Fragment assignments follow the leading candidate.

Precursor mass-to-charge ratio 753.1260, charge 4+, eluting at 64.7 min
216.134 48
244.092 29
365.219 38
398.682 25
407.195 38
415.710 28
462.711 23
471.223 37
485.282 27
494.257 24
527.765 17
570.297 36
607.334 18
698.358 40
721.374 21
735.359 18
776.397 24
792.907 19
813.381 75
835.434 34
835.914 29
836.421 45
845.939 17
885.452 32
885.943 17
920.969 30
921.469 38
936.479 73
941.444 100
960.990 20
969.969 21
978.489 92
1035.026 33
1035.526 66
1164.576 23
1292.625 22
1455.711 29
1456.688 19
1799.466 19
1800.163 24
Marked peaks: 365.22 is y3 | 494.26 is y4 | 607.33 is y5 | 721.37 is y6 | 835.43 is y7 | 936.48 is y8 | 1164.58 is y10 | 1292.63 is y11 | 1455.71 is y12 | 835.91 is y14++ | 885.45 is y15++ | 920.97 is y16++ | 978.49 is y17++ | 1035.03 is y18++ | 570.30 is b5 | 698.36 is b6 | 813.38 is b7 | 407.20 is b7++ | 941.44 is b8 | 471.22 is b8++ | 527.77 is b9++ | 969.97 is y17-NH3++ | 398.68 is b7-NH3++ | 462.71 is b8-NH3++ | 216.13 is internal SK | 244.09 is internal QD | 836.42 is y14++ M+1 | 921.47 is y16++ M+1 | 1035.53 is y18++ M+1
Best candidate: GERLNQDQLDAVSKYQEVTNNLEFAK (firm)
Formula: C129H205N37O46
Monoisotopic mass: 3008.4839 Da
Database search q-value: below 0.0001
Source protein: Caprin-1 (CAPRIN1, Q14444)
Position in protein: 85-110
Measured neutral mass: 3008.475 Da
Order taken from the database: G1-N5, S13-K14, E17-V18, F24-K26

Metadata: Sample origin: Homo sapiens. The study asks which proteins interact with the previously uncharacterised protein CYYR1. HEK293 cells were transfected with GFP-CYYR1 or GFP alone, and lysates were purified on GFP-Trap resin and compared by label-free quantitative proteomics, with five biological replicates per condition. Sample details: strain: HEK293; material: cell lysate; extract: GFP-Trap affinity pull-down. Proteins were subjected to digestion with trypsin. Which instrument and fragmentation? Q Exactive HF-X and HCD.